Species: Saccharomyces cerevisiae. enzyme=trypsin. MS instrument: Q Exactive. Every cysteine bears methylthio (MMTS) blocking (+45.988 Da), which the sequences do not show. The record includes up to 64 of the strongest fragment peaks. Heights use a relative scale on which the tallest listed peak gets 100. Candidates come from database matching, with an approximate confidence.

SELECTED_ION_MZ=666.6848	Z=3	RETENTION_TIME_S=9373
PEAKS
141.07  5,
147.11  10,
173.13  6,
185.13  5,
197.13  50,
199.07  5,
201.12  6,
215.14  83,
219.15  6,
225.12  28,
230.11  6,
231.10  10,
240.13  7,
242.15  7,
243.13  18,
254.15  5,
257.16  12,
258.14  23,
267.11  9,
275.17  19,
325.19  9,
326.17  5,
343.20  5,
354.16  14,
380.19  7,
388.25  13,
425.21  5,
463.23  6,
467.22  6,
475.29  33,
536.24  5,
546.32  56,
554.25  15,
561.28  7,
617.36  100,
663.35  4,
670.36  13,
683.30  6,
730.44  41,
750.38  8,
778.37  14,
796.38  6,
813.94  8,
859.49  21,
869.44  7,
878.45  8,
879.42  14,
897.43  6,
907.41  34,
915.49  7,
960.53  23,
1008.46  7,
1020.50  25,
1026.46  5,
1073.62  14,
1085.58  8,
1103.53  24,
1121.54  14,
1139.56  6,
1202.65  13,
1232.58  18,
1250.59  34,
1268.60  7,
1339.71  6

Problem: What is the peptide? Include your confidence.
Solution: ELESSIHELTEIAASLQK (99%)

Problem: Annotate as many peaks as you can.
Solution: 147.11 [y1] | 275.17 [y2] | 388.25 [y3] | 475.29 [y4] | 546.32 [y5] | 617.36 [y6] | 730.44 [y7] | 859.49 [y8] | 960.53 [y9] | 1073.62 [y10] | 1202.65 [y11] | 1339.71 [y12] | 670.36 [y12²⁺] | 813.94 [y15²⁺] | 878.45 [y16²⁺] | 243.13 [b2] | 796.38 [b7] | 1139.56 [b10] | 1268.60 [b11] | 257.16 [y2-H2O] | 258.14 [y2-NH3] | 869.44 [y16-H2O²⁺] | 225.12 [b2-H2O] | 354.16 [b3-H2O] | 778.37 [b7-H2O] | 907.41 [b8-H2O] | 1020.50 [b9-H2O] | 1121.54 [b10-H2O] | 561.28 [b10-H2O²⁺] | 1250.59 [b11-H2O] | 215.14 [a2] | 173.13 [int SI-CO] | 185.13 [int IA] | 201.12 [int SI] | 230.11 [int AAS] | 231.10 [int TE] | 242.15 [int LQ] | 267.11 [int HE] | 343.20 [int IAAS] | 380.19 [int IHE] | 425.21 [int SSIH] | 467.22 [int SIHE]

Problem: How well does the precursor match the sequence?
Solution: Against the calculated m/z of 666.6845, the error is +0.4 ppm.

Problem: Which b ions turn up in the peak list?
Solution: b2, b7, b10 and b11.

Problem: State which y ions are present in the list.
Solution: y1, y2, y3, y4, y5, y6, y7, y8, y9, y10, y11, y12, y15 and y16.